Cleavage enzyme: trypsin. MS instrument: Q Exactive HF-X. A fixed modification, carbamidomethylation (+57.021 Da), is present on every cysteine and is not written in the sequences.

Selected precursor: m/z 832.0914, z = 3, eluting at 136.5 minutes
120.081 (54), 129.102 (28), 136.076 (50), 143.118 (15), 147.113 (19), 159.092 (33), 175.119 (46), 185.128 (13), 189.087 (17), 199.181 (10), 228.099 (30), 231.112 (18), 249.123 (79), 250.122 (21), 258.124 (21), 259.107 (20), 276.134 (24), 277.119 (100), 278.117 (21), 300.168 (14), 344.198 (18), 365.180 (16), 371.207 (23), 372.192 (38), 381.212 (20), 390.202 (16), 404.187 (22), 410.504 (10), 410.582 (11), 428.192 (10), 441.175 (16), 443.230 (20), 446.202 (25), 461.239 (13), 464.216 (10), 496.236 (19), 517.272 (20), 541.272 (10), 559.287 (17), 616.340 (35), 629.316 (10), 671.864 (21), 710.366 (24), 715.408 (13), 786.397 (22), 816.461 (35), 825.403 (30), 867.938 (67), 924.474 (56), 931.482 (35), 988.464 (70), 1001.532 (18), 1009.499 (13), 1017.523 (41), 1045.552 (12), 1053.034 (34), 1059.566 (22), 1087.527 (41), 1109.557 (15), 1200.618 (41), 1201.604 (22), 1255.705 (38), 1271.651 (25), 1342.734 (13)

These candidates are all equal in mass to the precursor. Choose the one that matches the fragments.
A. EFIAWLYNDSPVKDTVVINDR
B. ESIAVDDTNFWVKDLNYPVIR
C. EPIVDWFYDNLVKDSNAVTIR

A
Per candidate, the matched b and y ions number 20 for A, 2 for B and 2 for C.

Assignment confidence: 99%
Ions assigned:
120.081,imm. F
136.076,imm. Y
159.092,imm. W
175.119,y1
185.128,IA internal
249.123,a2
258.124,AW internal
259.107,b2-H2O
277.119,b2
300.168,WL internal
371.207,IAW internal
372.192,b3-H2O
390.202,b3
404.187,y3
443.230,b4-H2O
461.239,b4
517.272,y4
616.340,y5
629.316,b5-H2O
671.864,y12++
715.408,y6
786.397,y14++
816.461,y7
867.938,y15++
924.474,y16++
931.482,y8
1017.523,y17++
1053.034,y18++
1059.566,y9
1109.557,y19++
1255.705,y11
1342.734,y12